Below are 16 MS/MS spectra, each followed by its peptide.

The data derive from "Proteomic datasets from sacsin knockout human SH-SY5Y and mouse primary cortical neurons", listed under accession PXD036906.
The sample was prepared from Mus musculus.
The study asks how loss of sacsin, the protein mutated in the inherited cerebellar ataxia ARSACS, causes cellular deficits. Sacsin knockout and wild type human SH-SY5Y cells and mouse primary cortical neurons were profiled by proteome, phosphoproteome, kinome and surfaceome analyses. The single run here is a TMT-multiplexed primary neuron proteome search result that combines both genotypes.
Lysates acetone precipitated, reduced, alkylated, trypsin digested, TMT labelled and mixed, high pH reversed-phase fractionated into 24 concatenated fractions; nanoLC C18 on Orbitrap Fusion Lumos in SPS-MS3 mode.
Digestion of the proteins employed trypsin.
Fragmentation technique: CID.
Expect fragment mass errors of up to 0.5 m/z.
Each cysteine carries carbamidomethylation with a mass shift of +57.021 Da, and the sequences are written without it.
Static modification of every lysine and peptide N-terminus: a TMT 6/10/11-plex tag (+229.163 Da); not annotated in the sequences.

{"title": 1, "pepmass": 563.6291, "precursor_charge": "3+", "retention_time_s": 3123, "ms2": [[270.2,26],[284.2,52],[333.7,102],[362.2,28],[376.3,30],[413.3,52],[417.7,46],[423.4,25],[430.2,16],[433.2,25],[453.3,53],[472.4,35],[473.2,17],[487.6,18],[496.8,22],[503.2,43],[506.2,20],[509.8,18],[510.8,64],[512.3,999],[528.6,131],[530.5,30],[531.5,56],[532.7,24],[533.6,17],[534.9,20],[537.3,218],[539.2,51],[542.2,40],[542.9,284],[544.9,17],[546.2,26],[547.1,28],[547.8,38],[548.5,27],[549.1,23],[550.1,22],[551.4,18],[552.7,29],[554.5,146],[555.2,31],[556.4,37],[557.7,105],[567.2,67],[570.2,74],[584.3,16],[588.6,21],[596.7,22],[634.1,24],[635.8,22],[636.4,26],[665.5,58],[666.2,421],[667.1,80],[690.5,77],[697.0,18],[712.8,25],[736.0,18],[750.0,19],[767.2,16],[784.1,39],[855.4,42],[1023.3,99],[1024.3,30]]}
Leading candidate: ISHVPAASFQSCR
Probability correct: 99%
Calculated mass: 1687.8667 Da
Precursor mass error: -0.7 ppm
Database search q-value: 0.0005
Matched peaks: 512.3 (y9++); 666.2 (b4+); 557.7 (parent-H2O+++); 333.7 (b4++); 1023.3 (y9+); 667.1 (b4+ M+1); 570.2 (b9++); 567.2 (b3+); 453.3 (b7++); 539.2 (a3+); 417.7 (b6++); 784.1 (y6+); 1024.3 (y9+ M+1); 496.8 (b8++)

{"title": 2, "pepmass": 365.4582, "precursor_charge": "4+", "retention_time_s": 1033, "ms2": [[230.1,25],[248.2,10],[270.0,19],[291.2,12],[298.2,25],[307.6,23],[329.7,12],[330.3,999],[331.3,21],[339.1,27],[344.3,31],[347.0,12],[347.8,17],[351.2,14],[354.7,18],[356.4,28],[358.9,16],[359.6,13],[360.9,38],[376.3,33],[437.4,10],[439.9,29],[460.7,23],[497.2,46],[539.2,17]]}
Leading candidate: HVDTTHYK
Probability correct: 95%
Calculated mass: 1457.8033 Da
Precursor mass error: +0.3 ppm
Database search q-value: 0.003
Matched peaks: 497.2 (y6++); 376.3 (y1+); 439.9 (y5++); 460.7 (b6++)

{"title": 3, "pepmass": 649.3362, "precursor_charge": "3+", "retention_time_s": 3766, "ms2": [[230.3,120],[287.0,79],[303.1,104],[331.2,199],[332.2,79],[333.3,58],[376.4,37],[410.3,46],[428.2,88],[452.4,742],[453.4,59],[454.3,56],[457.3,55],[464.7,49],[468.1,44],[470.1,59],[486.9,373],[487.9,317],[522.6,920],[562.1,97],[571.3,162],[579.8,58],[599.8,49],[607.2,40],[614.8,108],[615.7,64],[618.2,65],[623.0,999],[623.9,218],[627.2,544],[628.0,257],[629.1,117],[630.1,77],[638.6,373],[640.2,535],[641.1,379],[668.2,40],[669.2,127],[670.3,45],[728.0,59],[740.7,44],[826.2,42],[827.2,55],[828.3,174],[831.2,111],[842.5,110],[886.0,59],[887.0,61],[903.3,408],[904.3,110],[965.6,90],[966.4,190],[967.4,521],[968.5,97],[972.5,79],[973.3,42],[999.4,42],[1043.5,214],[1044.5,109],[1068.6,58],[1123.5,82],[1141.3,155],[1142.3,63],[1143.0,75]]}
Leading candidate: EVCPSAVAPEDGEK
Probability correct: 90%
Calculated mass: 1944.9868 Da
Precursor mass error: -0.0 ppm
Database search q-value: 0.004
Matched peaks: 522.6 (b8++); 452.4 (y6++); 903.3 (y6+); 486.9 (b7++); 1043.5 (b8+); 331.2 (a1+); 571.3 (b9++); 904.3 (y6+ M+1); 1044.5 (b8+ M+1); 562.1 (b9-H2O++ or y3+); 972.5 (b7+); 618.2 (b3+); 973.3 (b7+ M+1); 376.4 (y1+)

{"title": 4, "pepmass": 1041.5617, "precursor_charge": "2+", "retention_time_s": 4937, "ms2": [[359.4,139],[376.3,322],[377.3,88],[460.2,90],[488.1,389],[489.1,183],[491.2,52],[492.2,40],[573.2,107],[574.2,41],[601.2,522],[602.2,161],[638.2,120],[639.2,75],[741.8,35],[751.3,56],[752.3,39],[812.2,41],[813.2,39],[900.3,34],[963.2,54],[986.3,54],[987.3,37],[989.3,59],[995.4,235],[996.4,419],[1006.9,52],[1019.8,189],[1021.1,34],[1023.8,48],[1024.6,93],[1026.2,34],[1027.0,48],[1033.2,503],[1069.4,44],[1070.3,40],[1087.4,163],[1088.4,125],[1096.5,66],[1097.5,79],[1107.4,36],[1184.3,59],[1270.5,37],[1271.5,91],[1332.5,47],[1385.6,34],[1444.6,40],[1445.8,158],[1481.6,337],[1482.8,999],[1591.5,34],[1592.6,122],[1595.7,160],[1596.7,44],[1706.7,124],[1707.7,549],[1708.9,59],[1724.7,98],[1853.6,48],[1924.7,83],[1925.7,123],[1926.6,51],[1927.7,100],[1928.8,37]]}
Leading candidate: EELPNSSTPFLFDK
Probability correct: 99%
Calculated mass: 2081.1087 Da
Precursor mass error: +0.1 ppm
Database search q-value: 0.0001
Matched peaks: 601.2 (b3+); 488.1 (b2+); 1481.6 (y11+); 376.3 (y1+); 995.4 (y6+); 1087.4 (b8+); 602.2 (b3+ M+1); 1088.4 (b8+ M+1); 1706.7 (b13+); 638.2 (y3+); 573.2 (a3+); 460.2 (a2+); 377.3 (y1+ M+1); 1096.5 (y7+); 751.3 (y4+); 986.3 (b7+); 491.2 (y2+); 1069.4 (b8-H2O+); 812.2 (b5+); 1444.6 (b11+); 1270.5 (y9+); 987.3 (b7+ M+1)

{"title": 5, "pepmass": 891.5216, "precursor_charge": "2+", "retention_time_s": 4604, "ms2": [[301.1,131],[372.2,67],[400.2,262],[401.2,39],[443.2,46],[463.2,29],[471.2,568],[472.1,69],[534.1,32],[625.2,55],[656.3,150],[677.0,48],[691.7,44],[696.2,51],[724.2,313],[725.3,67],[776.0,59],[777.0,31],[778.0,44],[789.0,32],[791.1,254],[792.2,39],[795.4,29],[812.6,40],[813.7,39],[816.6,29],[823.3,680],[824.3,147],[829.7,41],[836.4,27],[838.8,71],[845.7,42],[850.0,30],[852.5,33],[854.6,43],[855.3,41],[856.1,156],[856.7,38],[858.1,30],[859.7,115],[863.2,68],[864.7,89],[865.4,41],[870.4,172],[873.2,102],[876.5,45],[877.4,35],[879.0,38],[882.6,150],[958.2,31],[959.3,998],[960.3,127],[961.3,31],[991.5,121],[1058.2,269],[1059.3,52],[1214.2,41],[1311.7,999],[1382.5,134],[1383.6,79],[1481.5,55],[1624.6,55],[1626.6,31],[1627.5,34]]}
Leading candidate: AVAPGVVPAPCASK
Probability correct: 99%
Calculated mass: 1781.0275 Da
Precursor mass error: +0.6 ppm
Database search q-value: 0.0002
Matched peaks: 1311.7 (y11+); 959.3 (y7+); 823.3 (b7+); 471.2 (b3+); 724.2 (b6+); 1058.2 (y8+); 400.2 (b2+); 791.1 (y5+); 882.6 (parent-H2O++); 656.3 (y11++); 824.3 (b7+ M+1); 1382.5 (y12+); 301.1 (b1+); 960.3 (y7+ M+1); 991.5 (b9+); 1383.6 (y12+ M+1); 472.1 (b3+ M+1); 372.2 (a2+); 725.3 (b6+ M+1); 625.2 (b5+); 1059.3 (y8+ M+1); 696.2 (a6+); 443.2 (a3+); 691.7 (y12++); 401.2 (b2+ M+1); 792.2 (y5+ M+1); 534.1 (y3+); 463.2 (y2+); 795.4 (a7+)

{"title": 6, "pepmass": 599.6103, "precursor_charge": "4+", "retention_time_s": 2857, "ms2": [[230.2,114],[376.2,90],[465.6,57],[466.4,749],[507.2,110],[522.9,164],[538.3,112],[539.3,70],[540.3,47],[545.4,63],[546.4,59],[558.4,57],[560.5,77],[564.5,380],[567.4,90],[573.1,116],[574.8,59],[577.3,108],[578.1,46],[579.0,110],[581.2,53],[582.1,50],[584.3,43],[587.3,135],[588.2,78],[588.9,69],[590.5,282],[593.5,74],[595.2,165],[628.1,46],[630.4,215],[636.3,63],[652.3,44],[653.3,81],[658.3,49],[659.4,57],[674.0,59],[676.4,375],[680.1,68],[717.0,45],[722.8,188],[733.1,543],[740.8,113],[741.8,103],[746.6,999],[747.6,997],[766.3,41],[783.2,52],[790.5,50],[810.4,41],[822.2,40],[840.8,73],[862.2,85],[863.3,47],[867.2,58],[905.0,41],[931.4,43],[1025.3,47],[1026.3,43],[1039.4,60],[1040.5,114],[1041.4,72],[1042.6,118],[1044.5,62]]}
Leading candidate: KQTDIPNKFEMK
Probability correct: 99%
Calculated mass: 2394.4116 Da
Precursor mass error: +0.2 ppm
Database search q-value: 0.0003
Matched peaks: 466.4 (b4++); 733.1 (y8++); 676.4 (y7++); 630.4 (b10+++); 595.2 (parent-H2O++++); 522.9 (b5++); 587.3 (b1+); 538.3 (b8+++); 507.2 (y2+); 376.2 (y1+); 840.8 (y10++); 636.3 (y3+); 1044.5 (b5+); 790.5 (y9++); 931.4 (b4+); 905.0 (y11++); 766.3 (y4-NH3+)

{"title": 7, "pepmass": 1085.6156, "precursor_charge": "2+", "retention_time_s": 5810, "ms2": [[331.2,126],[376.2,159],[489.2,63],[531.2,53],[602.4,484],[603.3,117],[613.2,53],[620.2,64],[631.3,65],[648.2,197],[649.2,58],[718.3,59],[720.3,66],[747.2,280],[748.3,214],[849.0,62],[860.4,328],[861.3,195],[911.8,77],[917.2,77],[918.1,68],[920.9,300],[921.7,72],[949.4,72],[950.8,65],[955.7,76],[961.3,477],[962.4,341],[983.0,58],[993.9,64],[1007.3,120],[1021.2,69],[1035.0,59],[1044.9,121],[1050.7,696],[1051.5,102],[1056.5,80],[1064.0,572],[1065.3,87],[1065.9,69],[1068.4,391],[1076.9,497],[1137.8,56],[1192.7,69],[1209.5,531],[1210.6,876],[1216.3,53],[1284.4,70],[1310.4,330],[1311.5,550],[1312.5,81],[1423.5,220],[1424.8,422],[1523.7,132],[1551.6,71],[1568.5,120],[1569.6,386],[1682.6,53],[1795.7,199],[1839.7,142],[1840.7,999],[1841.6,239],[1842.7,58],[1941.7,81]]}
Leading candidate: TPGYVITPYTMDLLK
Probability correct: 99%
Calculated mass: 2169.2161 Da
Precursor mass error: +0.2 ppm
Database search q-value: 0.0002
Matched peaks: 1209.5 (y8+); 602.4 (y3+); 961.3 (b7+); 962.4 (b7+ M+1); 1310.4 (y9+); 860.4 (b6+); 920.9 (y14++); 747.2 (b5+); 1423.5 (y10+); 648.2 (b4+); 861.3 (b6+ M+1); 376.2 (y1+); 1839.7 (y14+); 331.2 (b1+); 1568.5 (b12+); 603.3 (y3+ M+1); 949.4 (y6+); 1551.6 (b12-NH3+); 620.2 (a4+); 489.2 (y2+); 649.2 (b4+ M+1)

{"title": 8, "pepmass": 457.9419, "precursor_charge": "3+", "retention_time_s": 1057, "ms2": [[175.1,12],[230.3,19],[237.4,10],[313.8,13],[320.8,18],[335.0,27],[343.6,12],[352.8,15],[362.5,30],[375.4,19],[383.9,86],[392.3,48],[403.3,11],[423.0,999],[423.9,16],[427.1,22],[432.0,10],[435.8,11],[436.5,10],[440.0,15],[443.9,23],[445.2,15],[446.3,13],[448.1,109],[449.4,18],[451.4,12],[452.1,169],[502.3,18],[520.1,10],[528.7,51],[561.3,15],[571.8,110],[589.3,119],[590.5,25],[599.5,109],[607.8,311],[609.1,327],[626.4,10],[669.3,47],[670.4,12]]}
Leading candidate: SGAGSPPGKR
Probability correct: 99%
Calculated mass: 1370.8036 Da
Precursor mass error: +0.2 ppm
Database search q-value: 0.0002
Matched peaks: 452.1 (parent-H2O+++); 589.3 (y3+ or b5+); 599.5 (b9++); 528.7 (y9++)

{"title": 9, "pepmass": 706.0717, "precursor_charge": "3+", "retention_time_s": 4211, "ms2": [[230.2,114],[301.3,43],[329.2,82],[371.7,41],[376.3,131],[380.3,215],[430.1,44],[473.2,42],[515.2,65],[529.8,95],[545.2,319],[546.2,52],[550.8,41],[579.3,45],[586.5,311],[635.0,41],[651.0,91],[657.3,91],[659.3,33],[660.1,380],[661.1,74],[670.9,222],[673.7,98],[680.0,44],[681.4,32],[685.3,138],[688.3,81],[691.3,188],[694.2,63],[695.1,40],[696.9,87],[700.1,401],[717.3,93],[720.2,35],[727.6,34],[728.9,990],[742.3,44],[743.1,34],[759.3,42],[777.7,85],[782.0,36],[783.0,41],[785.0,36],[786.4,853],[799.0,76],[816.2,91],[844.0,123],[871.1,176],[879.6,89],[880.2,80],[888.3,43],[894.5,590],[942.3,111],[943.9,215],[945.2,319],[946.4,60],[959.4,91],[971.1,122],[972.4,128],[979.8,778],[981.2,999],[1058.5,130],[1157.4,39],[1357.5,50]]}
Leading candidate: VTDDGVELVAENLRK
Probability correct: 99%
Calculated mass: 2115.1941 Da
Precursor mass error: -0.4 ppm
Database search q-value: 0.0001
Matched peaks: 728.9 (y11++); 786.4 (y12++); 894.5 (y14++); 660.1 (b4+); 545.2 (b3+); 945.2 (b7+); 586.5 (y8++); 380.3 (y4++); 691.3 (y10-H2O++); 871.1 (b14++); 376.3 (y1+); 1058.5 (b8+ or y7+); 844.0 (y13++); 942.3 (y6-NH3+); 529.8 (y7++ or b8++); 717.3 (b5+); 816.2 (b6+); 959.4 (y6+); 651.0 (y9++); 329.2 (b1+); 661.1 (b4+ M+1); 515.2 (y2-NH3+); 546.2 (b3+ M+1); 1357.5 (b11+); 579.3 (b9++); 430.1 (b2+); 742.3 (y4-NH3+); 888.3 (y5+); 473.2 (b7++); 759.3 (y4+); 1157.4 (b9+)

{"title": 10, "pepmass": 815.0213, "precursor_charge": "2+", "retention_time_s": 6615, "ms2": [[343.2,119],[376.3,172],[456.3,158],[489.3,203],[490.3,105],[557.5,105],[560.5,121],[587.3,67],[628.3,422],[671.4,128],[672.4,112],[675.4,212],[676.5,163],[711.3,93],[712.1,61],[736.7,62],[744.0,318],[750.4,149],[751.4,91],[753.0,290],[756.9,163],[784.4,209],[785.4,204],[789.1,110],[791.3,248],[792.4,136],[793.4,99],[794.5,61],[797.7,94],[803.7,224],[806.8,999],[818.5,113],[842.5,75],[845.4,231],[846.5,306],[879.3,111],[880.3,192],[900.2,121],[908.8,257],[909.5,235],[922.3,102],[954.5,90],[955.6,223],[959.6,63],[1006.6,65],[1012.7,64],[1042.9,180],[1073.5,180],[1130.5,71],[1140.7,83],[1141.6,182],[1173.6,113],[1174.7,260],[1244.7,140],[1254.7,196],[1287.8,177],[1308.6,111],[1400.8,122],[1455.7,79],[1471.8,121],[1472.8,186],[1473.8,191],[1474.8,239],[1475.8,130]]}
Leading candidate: LLTNLGLGEIK
Probability correct: 99%
Calculated mass: 1628.0278 Da
Precursor mass error: +0.1 ppm
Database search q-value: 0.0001
Matched peaks: 845.4 (y6+); 675.4 (y4+); 784.4 (b5+); 489.3 (y2+); 376.3 (y1+); 456.3 (b2+); 671.4 (b4+); 343.2 (b1+); 1173.6 (y9+); 557.5 (b3+); 954.5 (b7+); 1140.7 (b9+); 587.3 (y9++)

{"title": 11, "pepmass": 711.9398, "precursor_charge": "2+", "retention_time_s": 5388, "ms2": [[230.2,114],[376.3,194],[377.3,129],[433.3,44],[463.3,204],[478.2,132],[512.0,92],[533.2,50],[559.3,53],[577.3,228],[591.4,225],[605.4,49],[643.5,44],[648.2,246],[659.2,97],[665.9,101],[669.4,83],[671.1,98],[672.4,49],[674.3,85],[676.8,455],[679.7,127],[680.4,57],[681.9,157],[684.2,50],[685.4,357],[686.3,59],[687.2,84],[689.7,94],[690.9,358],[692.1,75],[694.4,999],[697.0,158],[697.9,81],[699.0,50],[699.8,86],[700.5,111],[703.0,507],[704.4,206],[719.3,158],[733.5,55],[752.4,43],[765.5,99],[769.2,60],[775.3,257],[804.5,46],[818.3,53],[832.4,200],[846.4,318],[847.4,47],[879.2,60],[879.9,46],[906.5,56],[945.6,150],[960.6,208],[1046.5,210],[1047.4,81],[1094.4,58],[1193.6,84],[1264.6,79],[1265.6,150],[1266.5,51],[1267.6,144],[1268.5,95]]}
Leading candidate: FTVAALQSK
Probability correct: 99%
Calculated mass: 1421.8648 Da
Precursor mass error: +0.2 ppm
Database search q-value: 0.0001
Matched peaks: 703.0 (parent-H2O++); 846.4 (y6+); 775.3 (y5+); 648.2 (b4+); 577.3 (b3+); 591.4 (y3+); 1046.5 (y8+); 960.6 (b7+); 704.4 (y4+); 463.3 (y2+); 832.4 (b6+); 376.3 (y1+); 719.3 (b5+); 945.6 (y7+); 478.2 (b2+); 1047.4 (y8+ M+1); 559.3 (b3-H2O+); 847.4 (y6+ M+1); 804.5 (a6+)

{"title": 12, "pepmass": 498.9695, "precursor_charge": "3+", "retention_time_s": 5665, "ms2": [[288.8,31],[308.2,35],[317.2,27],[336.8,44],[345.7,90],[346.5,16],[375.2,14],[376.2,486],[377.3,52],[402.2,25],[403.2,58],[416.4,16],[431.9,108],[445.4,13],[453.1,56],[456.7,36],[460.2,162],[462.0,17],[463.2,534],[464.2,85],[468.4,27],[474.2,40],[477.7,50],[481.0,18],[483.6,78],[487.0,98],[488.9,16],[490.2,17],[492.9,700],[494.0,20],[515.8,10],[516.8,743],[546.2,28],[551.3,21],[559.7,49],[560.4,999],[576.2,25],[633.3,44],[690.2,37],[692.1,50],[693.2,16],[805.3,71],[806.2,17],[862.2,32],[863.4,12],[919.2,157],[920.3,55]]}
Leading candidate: GELYIGGLSK
Probability correct: 99%
Calculated mass: 1493.8859 Da
Precursor mass error: +0.5 ppm
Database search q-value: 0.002
Matched peaks: 560.4 (b9++); 516.8 (b8++); 492.9 (parent-H2O+++); 463.2 (y2+); 376.2 (y1+); 460.2 (b7++); 919.2 (b7+); 431.9 (b6++); 345.7 (y5++); 464.2 (y2+ M+1); 483.6 (y7++); 805.3 (b5+); 403.2 (b5++); 920.3 (b7+ M+1); 377.3 (y1+ M+1); 692.1 (b4+); 633.3 (y4+); 690.2 (y5+); 862.2 (b6+); 317.2 (y4++); 402.2 (y6++); 576.2 (y3+); 551.3 (b9-H2O++); 806.2 (b5+ M+1); 693.2 (b4+ M+1); 863.4 (b6+ M+1)

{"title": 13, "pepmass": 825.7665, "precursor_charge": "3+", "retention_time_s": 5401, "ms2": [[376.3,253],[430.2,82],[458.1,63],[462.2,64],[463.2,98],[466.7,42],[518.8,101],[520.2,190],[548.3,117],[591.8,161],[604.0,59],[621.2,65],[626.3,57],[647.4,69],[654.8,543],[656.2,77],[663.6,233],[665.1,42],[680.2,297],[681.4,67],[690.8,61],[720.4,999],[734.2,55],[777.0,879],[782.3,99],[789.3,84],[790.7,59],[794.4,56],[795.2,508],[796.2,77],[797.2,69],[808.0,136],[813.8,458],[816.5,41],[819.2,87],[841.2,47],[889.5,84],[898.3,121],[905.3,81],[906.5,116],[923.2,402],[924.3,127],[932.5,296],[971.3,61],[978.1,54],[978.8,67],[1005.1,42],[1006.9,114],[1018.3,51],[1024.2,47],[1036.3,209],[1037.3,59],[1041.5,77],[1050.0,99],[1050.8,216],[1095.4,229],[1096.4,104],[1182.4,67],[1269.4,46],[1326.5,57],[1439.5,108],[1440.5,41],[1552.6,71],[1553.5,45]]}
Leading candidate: SLPEYLYSSGLLQDCGSK
Probability correct: 99%
Calculated mass: 2474.2769 Da
Precursor mass error: +0.3 ppm
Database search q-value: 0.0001
Matched peaks: 720.4 (b11++); 777.0 (b12++); 654.8 (b10-H2O++); 795.2 (y5+); 923.2 (y6+); 680.2 (y4+); 932.5 (b6+); 376.3 (y1+); 663.6 (b10++); 1095.4 (b7+); 1050.8 (b17++); 1036.3 (y7+); 520.2 (y3+); 591.8 (b8++); 924.3 (y6+ M+1); 898.3 (b14++); 548.3 (b7++); 1006.9 (b16++); 1439.5 (b11+); 1096.4 (b7+ M+1); 518.8 (y7++); 463.2 (y2+); 819.2 (b5+); 889.5 (b14-H2O++); 430.2 (b2+); 905.3 (y6-H2O+); 656.2 (b4+); 1041.5 (b17-H2O++); 796.2 (y5+ M+1); 1552.6 (b12+); 647.4 (y10++); 1182.4 (b8+); 462.2 (y6++); 690.8 (y11++); 604.0 (y9++); 1037.3 (y7+ M+1); 626.3 (b9-H2O++); 1326.5 (b10+); 1018.3 (y7-H2O+); 1269.4 (b9+); 1553.5 (b12+ M+1); 1440.5 (b11+ M+1)

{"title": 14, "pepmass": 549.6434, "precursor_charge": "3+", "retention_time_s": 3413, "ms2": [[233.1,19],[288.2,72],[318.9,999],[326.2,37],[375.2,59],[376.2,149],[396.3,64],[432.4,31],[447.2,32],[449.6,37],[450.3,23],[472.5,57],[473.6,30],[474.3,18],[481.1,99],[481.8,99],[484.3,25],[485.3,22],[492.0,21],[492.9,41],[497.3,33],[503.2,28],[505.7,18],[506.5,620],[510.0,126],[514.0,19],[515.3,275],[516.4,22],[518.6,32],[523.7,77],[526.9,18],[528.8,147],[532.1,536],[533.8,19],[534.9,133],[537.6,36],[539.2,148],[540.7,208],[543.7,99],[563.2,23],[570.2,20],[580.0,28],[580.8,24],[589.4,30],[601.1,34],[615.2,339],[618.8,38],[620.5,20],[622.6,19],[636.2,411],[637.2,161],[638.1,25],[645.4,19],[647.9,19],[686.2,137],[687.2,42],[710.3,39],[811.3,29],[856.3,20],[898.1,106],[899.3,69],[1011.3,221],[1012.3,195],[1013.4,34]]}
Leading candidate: NNLDPDLPYK
Probability correct: 99%
Calculated mass: 1645.9081 Da
Precursor mass error: +0.2 ppm
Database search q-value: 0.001
Matched peaks: 318.9 (y3++); 506.5 (b7++); 636.2 (y3+); 1011.3 (b7+); 637.2 (y3+ M+1); 376.2 (y1+); 539.2 (y2+); 686.2 (b4+); 898.1 (b6+); 543.7 (parent-H2O+++); 481.1 (y6++); 899.3 (b6+ M+1); 687.2 (b4+ M+1); 449.6 (b6++)

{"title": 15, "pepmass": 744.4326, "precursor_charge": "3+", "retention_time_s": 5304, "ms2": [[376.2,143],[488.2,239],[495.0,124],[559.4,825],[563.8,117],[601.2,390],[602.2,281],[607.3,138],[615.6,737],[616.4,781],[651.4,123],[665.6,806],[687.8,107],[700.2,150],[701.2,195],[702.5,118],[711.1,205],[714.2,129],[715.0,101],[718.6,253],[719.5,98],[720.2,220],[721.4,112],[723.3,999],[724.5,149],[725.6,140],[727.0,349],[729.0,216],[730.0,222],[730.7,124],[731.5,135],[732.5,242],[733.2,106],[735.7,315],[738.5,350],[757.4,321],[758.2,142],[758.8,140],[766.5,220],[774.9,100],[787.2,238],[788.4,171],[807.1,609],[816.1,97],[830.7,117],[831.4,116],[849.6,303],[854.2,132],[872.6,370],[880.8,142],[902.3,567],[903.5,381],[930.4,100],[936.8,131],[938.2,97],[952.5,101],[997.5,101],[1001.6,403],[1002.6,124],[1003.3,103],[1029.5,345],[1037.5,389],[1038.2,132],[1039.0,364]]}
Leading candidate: EIVSVAMAQALEEVRK
Probability correct: 90%
Calculated mass: 2230.2761 Da
Precursor mass error: -0.1 ppm
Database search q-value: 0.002
Matched peaks: 615.6 (b10++); 601.2 (y8++); 757.4 (b5+); 376.2 (y1+); 880.8 (y14++); 702.5 (y10++)

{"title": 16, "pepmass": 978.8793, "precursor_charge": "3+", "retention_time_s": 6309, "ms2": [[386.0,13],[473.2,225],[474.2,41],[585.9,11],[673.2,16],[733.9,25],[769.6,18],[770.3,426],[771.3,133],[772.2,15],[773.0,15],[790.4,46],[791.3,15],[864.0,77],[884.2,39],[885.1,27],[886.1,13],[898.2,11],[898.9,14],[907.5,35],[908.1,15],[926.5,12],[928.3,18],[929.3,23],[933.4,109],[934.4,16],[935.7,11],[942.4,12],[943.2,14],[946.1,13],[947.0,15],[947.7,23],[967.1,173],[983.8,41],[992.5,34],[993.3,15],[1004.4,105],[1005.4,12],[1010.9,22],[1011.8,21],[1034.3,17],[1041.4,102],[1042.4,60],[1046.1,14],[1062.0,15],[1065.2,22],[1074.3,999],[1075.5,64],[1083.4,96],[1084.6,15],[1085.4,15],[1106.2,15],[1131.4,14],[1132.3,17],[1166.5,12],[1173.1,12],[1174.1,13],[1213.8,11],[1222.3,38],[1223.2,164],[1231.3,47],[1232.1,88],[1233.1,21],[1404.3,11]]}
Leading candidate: ASLLDQALPNDVLFSSTYPSLPK
Probability correct: 90%
Calculated mass: 2933.6156 Da
Precursor mass error: +0.2 ppm
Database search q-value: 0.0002
Matched peaks: 1074.3 (b18-H2O++); 770.3 (y5+); 473.2 (y2+); 771.3 (y5+ M+1); 933.4 (y6+); 1004.4 (y16++); 1041.4 (b8+); 1083.4 (b18++); 1232.1 (b21++); 864.0 (b14++); 1042.4 (b8+ M+1); 790.4 (b13++); 474.2 (y2+ M+1); 907.5 (b15++); 992.5 (b17-H2O++); 733.9 (b12++); 947.7 (y15++); 934.4 (y6+ M+1)